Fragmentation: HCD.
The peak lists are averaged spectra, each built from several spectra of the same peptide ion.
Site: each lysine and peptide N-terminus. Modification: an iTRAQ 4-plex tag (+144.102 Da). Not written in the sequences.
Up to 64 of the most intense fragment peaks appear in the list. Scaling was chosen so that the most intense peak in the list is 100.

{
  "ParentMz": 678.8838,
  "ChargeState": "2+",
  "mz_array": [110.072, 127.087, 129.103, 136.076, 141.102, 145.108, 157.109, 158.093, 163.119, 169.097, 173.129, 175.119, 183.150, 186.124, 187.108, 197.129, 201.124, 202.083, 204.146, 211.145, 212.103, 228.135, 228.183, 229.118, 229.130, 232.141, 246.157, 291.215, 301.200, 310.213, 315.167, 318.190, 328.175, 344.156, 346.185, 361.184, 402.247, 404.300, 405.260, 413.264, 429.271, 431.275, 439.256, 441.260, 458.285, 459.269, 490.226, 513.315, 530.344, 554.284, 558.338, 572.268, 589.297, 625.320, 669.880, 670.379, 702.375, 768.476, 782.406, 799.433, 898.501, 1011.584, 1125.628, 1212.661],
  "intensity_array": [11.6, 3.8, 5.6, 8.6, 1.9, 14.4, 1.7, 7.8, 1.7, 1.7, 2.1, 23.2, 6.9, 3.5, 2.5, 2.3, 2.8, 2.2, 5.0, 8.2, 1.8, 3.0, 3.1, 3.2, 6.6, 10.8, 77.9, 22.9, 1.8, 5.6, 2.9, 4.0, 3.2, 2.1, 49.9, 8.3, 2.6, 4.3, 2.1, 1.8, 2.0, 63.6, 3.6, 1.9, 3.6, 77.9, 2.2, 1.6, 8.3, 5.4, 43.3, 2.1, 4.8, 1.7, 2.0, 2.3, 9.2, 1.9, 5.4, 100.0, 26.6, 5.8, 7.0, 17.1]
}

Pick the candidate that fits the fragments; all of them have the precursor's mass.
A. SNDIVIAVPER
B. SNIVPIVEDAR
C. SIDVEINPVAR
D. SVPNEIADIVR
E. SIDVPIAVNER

Best fit: B

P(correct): 99%
Fragment assignments: intact tag 145.108, y1-H2O 157.109, y1-NH3 158.093, y1 175.119, int PI-CO 183.150, int VP 197.129, int VE-CO 201.124, a1 204.146, int PI 211.145, int NI 228.135, int VE 229.118, y2-NH3 229.130, b1 232.141, y2 246.157, int IVP 310.213, a2 318.190, b2-H2O 328.175, y3-NH3 344.156, b2 346.185, y3 361.184, a3 431.275, int PIVE 439.256, b3-H2O 441.260, b3 459.269, y4 490.226, a4 530.344, int PIVED 554.284, b4 558.338, y5-NH3 572.268, y5 589.297, int PIVEDA 625.320, precursor-H2O²⁺ 669.880, precursor-H2O²⁺+i 670.379, y6 702.375, b6 768.476, y7-NH3 782.406, y7 799.433, y8 898.501, y9 1011.584, y10 1125.628